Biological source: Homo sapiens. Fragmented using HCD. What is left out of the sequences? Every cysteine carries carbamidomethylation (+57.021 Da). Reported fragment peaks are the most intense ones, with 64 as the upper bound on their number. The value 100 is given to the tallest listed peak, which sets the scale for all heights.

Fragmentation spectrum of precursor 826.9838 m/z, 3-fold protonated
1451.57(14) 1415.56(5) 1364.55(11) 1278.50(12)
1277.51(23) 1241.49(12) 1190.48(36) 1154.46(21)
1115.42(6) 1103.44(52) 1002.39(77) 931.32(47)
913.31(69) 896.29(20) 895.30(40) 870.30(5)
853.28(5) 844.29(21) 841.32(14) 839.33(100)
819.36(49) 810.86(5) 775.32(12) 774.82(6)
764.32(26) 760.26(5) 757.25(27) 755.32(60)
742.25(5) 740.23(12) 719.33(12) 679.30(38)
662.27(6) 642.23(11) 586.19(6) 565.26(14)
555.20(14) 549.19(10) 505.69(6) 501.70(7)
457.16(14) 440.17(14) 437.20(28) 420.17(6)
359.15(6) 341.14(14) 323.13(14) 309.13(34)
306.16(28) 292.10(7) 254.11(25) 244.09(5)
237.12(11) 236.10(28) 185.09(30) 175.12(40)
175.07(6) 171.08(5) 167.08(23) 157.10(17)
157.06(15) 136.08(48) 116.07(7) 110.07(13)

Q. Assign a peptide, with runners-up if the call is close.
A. (+43.01)-QHMDSDSSPSSSSTYCNQMMR
Est. probability: 99%
Close rivals: none found

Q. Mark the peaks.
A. 839.33 -> y6 | 1002.39 -> y7 | 913.31 -> b8-H2O | 1103.44 -> y8 | 136.08 -> imm Y | 931.32 -> b8 | 175.12 -> y1 | 679.30 -> y5 | 1190.48 -> y9 | 309.13 -> b2 | 185.09 -> int(SP) | 306.16 -> y2 | 437.20 -> y3 | 757.25 -> b6 | 167.08 -> int(SP-H2O) | 1277.51 -> y10 | 844.29 -> b7 | 157.10 -> int(SP-CO) | 157.06 -> int(SS-H2O) | 440.17 -> b3 | 457.16 -> b8-H2O²⁺ | 1451.57 -> y12 | 565.26 -> y4 | 555.20 -> b4 | 110.07 -> imm H | 740.23 -> b6-NH3 | 642.23 -> b5 | 1364.55 -> y11 | 501.70 -> y7²⁺ | 292.10 -> b2-NH3 | 774.82 -> y13²⁺ | 359.15 -> int(SSPS) | 175.07 -> int(SS) | 420.17 -> y6²⁺ | 662.27 -> y5-NH3 | 505.69 -> b9-H2O²⁺

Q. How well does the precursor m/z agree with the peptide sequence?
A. Against the calculated m/z of 826.9841, the error is -0.4 ppm.

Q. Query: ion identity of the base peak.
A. Peak at m/z 839.33, assigned y6: the last 6 residues (CNQMMR), charge 1+.